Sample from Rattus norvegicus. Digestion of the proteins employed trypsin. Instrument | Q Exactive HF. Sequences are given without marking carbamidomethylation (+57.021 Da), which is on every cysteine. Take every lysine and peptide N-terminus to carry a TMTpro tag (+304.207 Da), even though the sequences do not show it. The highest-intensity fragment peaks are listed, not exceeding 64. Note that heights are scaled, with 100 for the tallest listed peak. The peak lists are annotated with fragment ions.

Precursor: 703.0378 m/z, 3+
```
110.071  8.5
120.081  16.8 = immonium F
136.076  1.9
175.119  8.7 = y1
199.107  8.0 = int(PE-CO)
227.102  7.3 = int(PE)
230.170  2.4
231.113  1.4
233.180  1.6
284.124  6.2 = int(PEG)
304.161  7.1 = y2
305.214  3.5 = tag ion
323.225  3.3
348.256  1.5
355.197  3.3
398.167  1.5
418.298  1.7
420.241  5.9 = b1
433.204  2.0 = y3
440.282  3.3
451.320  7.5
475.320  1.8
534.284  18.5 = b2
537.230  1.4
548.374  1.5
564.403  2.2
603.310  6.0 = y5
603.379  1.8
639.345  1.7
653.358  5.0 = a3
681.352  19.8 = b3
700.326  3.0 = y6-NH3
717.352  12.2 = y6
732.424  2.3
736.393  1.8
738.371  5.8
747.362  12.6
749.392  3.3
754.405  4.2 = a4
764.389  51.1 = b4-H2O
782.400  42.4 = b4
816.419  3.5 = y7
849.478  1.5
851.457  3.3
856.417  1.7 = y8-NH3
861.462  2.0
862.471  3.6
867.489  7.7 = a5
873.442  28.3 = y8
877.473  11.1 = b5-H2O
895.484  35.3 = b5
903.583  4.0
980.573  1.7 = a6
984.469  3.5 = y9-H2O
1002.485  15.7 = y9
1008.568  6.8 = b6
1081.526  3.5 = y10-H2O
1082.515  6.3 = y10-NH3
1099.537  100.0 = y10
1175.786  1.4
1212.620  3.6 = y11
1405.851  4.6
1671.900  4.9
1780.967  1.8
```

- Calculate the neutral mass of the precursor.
  2106.092 Da, which is the difference m/z − 1.00728 multiplied by 3.

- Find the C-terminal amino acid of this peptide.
  It is arginine (R).

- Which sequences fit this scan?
  1. DNFTLIPEGVNGIEER	99%

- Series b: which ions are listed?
  b1, b2, b3, b4, b5 and b6.

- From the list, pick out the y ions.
  y1, y2, y3, y5, y6, y7, y8, y9, y10 and y11.

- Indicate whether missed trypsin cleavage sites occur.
  The peptide contains none.

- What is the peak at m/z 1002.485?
  Peak m/z 1002.485 -> y9: the last 9 residues (EGVNGIEER), charge 1+.